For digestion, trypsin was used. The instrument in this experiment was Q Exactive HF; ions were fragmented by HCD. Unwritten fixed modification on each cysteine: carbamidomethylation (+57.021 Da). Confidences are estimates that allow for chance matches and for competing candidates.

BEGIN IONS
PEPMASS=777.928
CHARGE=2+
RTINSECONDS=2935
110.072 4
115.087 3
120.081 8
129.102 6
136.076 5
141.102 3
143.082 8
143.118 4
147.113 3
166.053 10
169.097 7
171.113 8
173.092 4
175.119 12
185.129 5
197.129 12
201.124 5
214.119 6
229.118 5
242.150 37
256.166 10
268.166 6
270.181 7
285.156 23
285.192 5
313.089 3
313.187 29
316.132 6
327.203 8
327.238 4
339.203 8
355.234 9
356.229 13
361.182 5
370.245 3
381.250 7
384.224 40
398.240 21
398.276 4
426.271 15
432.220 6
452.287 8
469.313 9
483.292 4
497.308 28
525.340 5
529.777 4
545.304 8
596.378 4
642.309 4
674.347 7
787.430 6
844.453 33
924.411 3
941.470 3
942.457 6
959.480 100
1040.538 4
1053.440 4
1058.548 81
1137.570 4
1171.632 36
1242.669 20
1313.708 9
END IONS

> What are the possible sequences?
1. AAVAALVN(deam)GIELAGQ(deam)R (99%)

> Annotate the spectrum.
| m/z | ion |
|---|---|
| 959.480 | y9 |
| 1058.548 | y10 |
| 384.224 | b5 |
| 242.150 | b3 |
| 1171.632 | y11 |
| 844.453 | y8 |
| 313.187 | b4 |
| 497.308 | b6 |
| 1242.669 | y12 |
| 356.229 | a5 |
| 175.119 | y1 |
| 256.166 | AAL internal |
| 469.313 | a6 |
| 1313.708 | y13 |
| 355.234 | VAAL internal |
| 143.082 | b2 |
| 171.113 | AV internal |
| 545.304 | y5 |
| 674.347 | y6 |
| 787.430 | y7 |
| 942.457 | y9-NH3 |
| 432.220 | y4 |
| 361.182 | y3 |
| 185.129 | AL internal |
| 285.192 | a4 |
| 1040.538 | y10-H2O |
| 529.777 | y10++ |
| 596.378 | b7 |
| 143.118 | AV-CO internal |
| 941.470 | y9-H2O |
| 115.087 | a2 |

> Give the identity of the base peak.
The ion y9 gives the peak at m/z 959.480; it corresponds to the last 9 residues (NGIELAGQR), charge 1+.

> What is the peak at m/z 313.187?
It is b4 at m/z 313.187: the first 4 residues (AAVA), charge 1+.

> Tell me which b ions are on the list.
b2, b3, b4, b5, b6 and b7.